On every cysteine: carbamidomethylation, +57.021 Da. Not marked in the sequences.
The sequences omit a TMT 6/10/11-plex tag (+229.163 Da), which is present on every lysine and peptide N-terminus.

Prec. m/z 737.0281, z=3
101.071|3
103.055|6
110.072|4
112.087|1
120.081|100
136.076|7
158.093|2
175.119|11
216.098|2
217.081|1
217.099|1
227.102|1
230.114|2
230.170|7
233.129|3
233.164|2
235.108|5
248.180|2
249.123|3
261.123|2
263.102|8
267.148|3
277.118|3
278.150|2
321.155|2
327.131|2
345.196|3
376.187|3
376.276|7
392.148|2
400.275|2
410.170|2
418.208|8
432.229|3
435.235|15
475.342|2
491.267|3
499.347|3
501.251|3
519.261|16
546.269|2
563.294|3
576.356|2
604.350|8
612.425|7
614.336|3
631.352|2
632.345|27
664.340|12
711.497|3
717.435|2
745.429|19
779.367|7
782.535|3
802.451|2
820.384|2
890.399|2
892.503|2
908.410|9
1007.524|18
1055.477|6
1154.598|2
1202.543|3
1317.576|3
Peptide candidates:
#1 DSSILFDFFEDTQPYR, 99%
Modifications: only the fixed ones
Chemical formula: C99[13C]4H146N21[15N]O32
Calculated mass: 2208.0578 Da
Error: +2.1 ppm
Share of listed intensity explained: 85%
Backbone bonds with an ion: 14 of 15
Precursor neutral mass: 2208.062 Da
Peaks accounted for:
immonium F: 120.081
b4: 632.345
b5: 745.429
b7: 1007.524
b3: 519.261
y3: 435.235
y5: 664.340
y1: 175.119
y7: 908.410
internal-FD: 263.102
a4: 604.350
y3-17: 418.208
y6: 779.367
immonium Y: 136.076
intact tag: 230.170
y8: 1055.477
internal-FD-28: 235.108
internal-FE: 277.118
b1: 345.196
internal-PY-28: 233.129
y10: 1317.576
b3-18: 501.251
internal-FE-28: 249.123
b4-18: 614.336
y9: 1202.543
a3: 491.267
immonium Q: 101.071
b2: 432.229
y4: 563.294
internal-LFD: 376.187
b8: 1154.598
y2-17: 321.155
internal-PY: 261.123
b6: 892.503
y7-18: 890.399
y1-17: 158.093
internal-FED: 392.148
a5: 717.435
internal-TQ: 230.114
internal-FDF: 410.170
y4-17: 546.269
immonium R-17: 112.087
internal-DT: 217.081

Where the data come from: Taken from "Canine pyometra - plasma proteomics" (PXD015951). Species sampled: Canis lupus familiaris. Experimental condition: material: blood plasma. The digest was prepared with trypsin. Data were collected on Q Exactive Plus.